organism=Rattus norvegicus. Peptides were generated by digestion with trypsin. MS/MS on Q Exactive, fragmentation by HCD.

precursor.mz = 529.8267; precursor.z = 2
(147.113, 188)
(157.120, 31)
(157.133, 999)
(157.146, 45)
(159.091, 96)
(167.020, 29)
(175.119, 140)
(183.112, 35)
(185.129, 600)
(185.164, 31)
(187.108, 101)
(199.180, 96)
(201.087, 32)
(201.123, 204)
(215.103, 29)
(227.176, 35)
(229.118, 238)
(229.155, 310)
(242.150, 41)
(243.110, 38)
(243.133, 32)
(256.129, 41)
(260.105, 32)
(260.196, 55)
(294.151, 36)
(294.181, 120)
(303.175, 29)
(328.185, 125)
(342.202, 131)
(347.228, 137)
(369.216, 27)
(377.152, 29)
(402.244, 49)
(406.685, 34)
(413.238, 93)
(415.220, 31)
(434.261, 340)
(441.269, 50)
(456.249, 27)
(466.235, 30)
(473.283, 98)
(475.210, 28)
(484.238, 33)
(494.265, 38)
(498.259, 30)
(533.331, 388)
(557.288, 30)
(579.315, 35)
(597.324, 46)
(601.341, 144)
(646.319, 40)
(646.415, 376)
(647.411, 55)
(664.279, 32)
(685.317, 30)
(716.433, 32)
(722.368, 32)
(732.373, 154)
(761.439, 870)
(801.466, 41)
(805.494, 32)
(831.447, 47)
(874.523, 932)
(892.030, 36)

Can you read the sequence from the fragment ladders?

Precursor m/z = 529.8267, charge = 2+, neutral mass = 1057.639 Da.

y ions: C-terminus first, starting mass water plus a proton (19.018):
y1 147.113: +128.095 = K
y2 260.196: +113.083 = L/I
y3 347.228: +87.032 = S
y4 434.261: +87.033 = S
y5 533.331: +99.070 = V
y6 646.415: +113.084 = L/I
y7 761.439: +115.024 = D
y8 874.523: +113.084 = L/I
What remains between the final y ion and the whole peptide (MH+)? 184.12 = a gap (could be A + L/I, in either order)

b-ion series, N-terminus onward, starting at 1.007 (a proton):
b2 185.129: +184.122 = a gap (could be A + L/I, in either order)
b4 413.238: +228.109 = a gap (could be D + L/I, or E + V, or M + P, in either order)

These steps get as far as <gap 184.122>LDLVSSLK, leaving the gaps open. Mass does not tell L from I, so L stands for either.

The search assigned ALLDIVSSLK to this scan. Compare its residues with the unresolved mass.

Gap 184.122 -> AL (184.121)
Its calculated mass is 1057.638 Da, and the precursor gives 1057.639.

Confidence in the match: very high, 99%
Identified fragments: y1 = 147.113, y2 = 260.196, y3 = 347.228, y4 = 434.261, y5 = 533.331, y6 = 646.415, y7 = 761.439, y8 = 874.523, b2 = 185.129, b4 = 413.238, a2 = 157.133, int SL-H2O = 183.112, int VS = 187.108, int LL-CO = 199.180, int SL = 201.123, int LL = 227.176, int LD = 229.118, int DIV = 328.185, int LLD = 342.202, int DIVS = 415.220, int LDIV = 441.269